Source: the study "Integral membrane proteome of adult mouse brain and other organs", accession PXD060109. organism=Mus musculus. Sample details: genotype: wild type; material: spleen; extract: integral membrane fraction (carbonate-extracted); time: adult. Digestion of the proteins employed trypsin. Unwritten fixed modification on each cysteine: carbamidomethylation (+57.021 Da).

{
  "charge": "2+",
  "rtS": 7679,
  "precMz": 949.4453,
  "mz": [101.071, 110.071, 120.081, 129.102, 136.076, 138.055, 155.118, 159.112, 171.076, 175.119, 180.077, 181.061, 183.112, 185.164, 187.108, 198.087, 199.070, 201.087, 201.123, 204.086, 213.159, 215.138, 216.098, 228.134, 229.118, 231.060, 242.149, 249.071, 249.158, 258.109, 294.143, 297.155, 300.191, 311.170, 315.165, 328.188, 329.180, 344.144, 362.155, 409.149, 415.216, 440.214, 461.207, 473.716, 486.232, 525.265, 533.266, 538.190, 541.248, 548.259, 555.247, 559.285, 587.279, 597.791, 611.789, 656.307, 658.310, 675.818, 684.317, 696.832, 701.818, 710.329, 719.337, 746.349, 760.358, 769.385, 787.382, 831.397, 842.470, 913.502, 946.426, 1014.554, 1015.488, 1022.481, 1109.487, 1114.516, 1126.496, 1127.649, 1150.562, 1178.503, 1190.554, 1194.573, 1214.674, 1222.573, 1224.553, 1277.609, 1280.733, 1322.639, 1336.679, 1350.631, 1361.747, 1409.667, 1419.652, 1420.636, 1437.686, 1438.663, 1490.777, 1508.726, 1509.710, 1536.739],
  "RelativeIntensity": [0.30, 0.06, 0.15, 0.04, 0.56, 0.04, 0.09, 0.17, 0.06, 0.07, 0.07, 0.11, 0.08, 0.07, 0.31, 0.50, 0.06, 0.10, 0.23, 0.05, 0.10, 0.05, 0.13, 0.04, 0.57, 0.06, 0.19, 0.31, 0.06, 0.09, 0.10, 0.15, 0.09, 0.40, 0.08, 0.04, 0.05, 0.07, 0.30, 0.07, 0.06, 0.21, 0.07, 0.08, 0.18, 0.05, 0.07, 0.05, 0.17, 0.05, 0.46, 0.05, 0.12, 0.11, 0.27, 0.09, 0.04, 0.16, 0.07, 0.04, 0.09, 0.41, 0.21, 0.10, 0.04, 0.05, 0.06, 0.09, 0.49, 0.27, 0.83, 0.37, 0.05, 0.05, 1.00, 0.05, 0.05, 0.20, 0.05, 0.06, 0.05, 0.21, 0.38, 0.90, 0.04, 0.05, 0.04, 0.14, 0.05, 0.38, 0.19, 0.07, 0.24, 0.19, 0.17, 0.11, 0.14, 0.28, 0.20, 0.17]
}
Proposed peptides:
  AEERPTFDYLQSVLDD: 95%
Modifications: none
Matched intensity: 65%
Cleavages seen: 10 of 15
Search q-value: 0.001
Protein: Tyrosine-protein kinase Lyn (Lyn, P25911)
Taxon: Mus musculus
Measured neutral mass: 1896.876 Da
Termini: one end was not made by the enzyme
Fragment annotation:
b(9) 1109.487
b(10) 1222.573
b(8) 946.426
internal LD 229.118
imm. Y 136.076
internal QS-18 198.087
b(9)(2+) 555.247
b(12)-18(2+) 710.329
internal LQS-18 311.170
b(11) 1350.631
internal SV 187.108
y(2) 249.071
imm. Q 101.071
y(3) 362.155
b(10)(2+) 611.789
b(12)-18 1419.652
internal LD-28 201.123
a(10) 1194.573
b(12)(2+) 719.337
b(12)-17 1420.636
internal LQ 242.149
b(4) 486.232
internal SV-28 159.112
b(13) 1536.739
b(11)(2+) 675.818
imm. F 120.081
internal QSV-18 297.155
a(11) 1322.639
internal QS 216.098
internal VL 213.159
b(2) 201.087
b(7) 831.397
internal SVL 300.191
internal QSV 315.165
b(8)(2+) 473.716
internal VL-28 185.164
y(3)-18 344.144
internal SVLD 415.216
y(2)-18 231.060
internal LQS 329.180
y(5) 548.259
b(13)-17(2+) 760.358
y(6)-18 658.310
internal VLD 328.188